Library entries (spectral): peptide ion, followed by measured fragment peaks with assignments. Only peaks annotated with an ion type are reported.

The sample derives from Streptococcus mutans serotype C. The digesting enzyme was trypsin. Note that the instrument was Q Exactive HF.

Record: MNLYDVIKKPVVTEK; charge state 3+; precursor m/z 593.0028
129.102 99 y1-H2O
130.087 11 y1-NH3
136.076 76 imm Y
147.113 38 y1
246.092 74 b2
377.204 20 y3
378.164 14 int YDV
392.182 38 int LYD
476.271 18 y4
628.381 18 y11++
672.392 89 y6
709.911 40 y12++
766.461 22 y13++
782.475 15 y7-H2O
800.485 42 y7
807.439 100 b14-NH3++
814.960 17 y14-NH3++
823.472 19 y14++
928.575 55 y8
1041.649 38 y9
1255.746 14 y11
Est. probability: 99%

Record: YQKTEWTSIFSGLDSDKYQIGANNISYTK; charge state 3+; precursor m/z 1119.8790
230.148 10 y2-H2O
248.161 27 y2
275.102 26 b2-NH3
292.128 69 b2
411.221 12 y3
420.221 10 b3
498.256 61 y4
521.268 23 b4
650.316 12 b5
839.422 23 y7
851.422 7 y15++
910.452 13 y8
967.478 100 y9
1080.569 48 y10
1191.593 9 y11-NH3
1208.610 25 y11
1354.644 11 y24++
1371.674 39 b11
1419.157 10 y25++
1701.813 9 y15
1816.856 11 y16
2073.971 24 y19
2221.048 11 y20
Est. probability: 99%

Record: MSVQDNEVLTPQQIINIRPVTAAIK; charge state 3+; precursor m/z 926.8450
201.070 14 b2-H2O
215.139 5 int LT
219.079 19 b2
226.118 38 int PQ
228.135 19 int VQ
244.092 24 int QD
260.197 16 y2
300.138 26 b3-H2O
315.166 6 int SVQ
331.233 7 y3
343.161 23 int VQD
354.177 21 int PQQ
359.119 19 int DNE
458.187 10 int DNEV
467.258 8 int PQQI
658.250 5 b6-NH3
699.443 6 y7
823.008 7 y15-NH3++
831.504 100 y15++
855.534 7 y8
882.026 38 y16++
938.559 25 y17++
988.113 15 y18++
1082.652 18 y10
1195.740 27 y11
1308.828 10 y12
1436.897 10 y13
1661.995 54 y15
1763.026 6 y16
Est. probability: 99%

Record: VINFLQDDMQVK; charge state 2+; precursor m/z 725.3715
101.071 19 imm Q
104.053 6 imm M
120.081 35 imm F
129.102 27 y1-H2O
130.086 12 y1-NH3
147.113 19 y1
185.164 100 a2
213.159 56 b2
228.135 24 int IN
234.123 51 int NF-CO
246.181 10 y2
262.118 21 int NF
327.201 47 b3
356.228 11 y3-H2O
374.238 11 y3
375.202 29 int INF
446.274 14 a4
474.267 10 b4
490.159 13 int QDDM
505.279 26 y4
620.308 23 y5
735.333 34 y6
845.380 11 y7-H2O
846.367 30 y7-NH3
863.391 55 y7
976.473 63 y8
1123.537 32 y9
1237.585 47 y10
Est. probability: 99%